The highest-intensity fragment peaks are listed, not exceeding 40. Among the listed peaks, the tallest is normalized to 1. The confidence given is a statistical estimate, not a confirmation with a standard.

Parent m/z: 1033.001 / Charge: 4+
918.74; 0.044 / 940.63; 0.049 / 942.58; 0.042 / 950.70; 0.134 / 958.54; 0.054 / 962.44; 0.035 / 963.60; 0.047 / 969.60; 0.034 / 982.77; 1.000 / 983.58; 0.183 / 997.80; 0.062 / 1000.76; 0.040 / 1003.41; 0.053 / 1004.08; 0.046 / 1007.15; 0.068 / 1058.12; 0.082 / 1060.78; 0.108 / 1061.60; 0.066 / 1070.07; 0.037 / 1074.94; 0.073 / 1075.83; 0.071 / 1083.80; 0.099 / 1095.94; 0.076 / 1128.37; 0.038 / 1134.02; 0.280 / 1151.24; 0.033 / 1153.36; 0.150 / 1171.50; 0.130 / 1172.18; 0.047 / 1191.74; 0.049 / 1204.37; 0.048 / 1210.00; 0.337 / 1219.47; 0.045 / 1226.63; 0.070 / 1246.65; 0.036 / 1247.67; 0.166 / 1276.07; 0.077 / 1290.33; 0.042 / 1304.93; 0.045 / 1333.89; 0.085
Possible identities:
  FNQLDIDLYDDKVNMGQGVPFQNDSSELLINM[Oxidation]PSKK	0.90
Formula: C180H282N46O61S2; Calculated mass: 4127.9820 Da; Intensity explained: 40%; Cleavages seen: 4 of 35; Observed mass: 4127.975 Da; Residues the ladder does not order: F1-Q3, L4-M15, G16-Q17, G18-V19, P20-K36
Marked peaks: [(982.77, "y17++"), (1060.78, "y19++"), (1083.80, "b19++"), (1153.36, "y21++"), (1171.50, "y31+++ or y10-NH3"), (1247.67, "y33+++")]

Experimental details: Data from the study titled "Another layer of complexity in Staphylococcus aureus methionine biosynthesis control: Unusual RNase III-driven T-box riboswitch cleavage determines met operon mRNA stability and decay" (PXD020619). Source organism: Staphylococcus aureus subsp. aureus str. Newman. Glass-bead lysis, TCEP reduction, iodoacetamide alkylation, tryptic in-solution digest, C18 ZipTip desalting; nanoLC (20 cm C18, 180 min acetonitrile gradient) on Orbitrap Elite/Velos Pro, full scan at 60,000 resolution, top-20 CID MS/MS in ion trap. The digest was prepared with trypsin. Ions fragmented via CID. Fragment masses are of low resolution, good to about 0.5 m/z.